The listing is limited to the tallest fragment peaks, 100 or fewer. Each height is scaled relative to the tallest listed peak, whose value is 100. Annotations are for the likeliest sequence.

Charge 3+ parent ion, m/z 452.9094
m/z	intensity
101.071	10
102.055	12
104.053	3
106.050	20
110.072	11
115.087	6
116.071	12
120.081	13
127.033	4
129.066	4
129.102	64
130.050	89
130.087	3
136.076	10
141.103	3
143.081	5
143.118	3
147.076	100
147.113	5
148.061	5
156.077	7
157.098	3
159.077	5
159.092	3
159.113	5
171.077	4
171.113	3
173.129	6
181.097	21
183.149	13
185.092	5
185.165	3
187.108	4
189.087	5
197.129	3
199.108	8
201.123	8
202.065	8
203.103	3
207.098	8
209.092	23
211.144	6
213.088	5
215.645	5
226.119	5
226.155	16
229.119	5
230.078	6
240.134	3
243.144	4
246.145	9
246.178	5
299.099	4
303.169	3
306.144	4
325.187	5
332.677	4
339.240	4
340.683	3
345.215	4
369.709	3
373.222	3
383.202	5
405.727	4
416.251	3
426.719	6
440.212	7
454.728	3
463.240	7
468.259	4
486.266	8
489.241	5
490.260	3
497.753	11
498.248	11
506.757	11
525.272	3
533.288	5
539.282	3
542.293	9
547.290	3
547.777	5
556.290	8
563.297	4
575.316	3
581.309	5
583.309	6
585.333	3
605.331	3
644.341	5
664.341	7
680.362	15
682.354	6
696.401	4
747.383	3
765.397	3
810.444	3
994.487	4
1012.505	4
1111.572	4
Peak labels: 101.071 is immonium Q; 129.066 is y1-H2O; 130.050 is y1-NH3; 147.076 is y1; 226.119 is b2-NH3; 229.119 is y2-NH3; 243.144 is b2; 246.145 is y2; 325.187 is int(PLN); 345.215 is y3; 405.727 is b7^2+; 440.212 is int(DPLN); 454.728 is b8-NH3^2+; 463.240 is b8^2+; 468.259 is b4-H2O; 486.266 is b4; 497.753 is b9-H2O^2+; 498.248 is b9-NH3^2+; 506.757 is b9^2+; 547.290 is b10-H2O^2+; 547.777 is b10-NH3^2+; 556.290 is b10^2+; 696.401 is b6; 810.444 is b7; 994.487 is b9-H2O; 1012.505 is b9; 1111.572 is b10
Peptide: KNKDPLNDSVVQ (confidence 99%)
PTMs: none | Molecular formula: C57H97N17O21 | Precursor error: +1.4 ppm | Intensity explained: 40% | Cleavages seen: 8 of 11 | Measured neutral mass: 1355.706 Da | Residues the ladder does not order: K1-N2, K3-D4, P5-L6

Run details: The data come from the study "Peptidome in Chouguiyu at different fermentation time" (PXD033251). Sample species: Siniperca chuatsi. Sample conditions: material: fermented fish (Chouguiyu); treatment: spontaneous fermentation; time: 8 days fermentation; extract: peptide extract (0.01 M HCl, ethanol deproteinised). Protease: none. MS/MS on Q Exactive HF, fragmentation by HCD.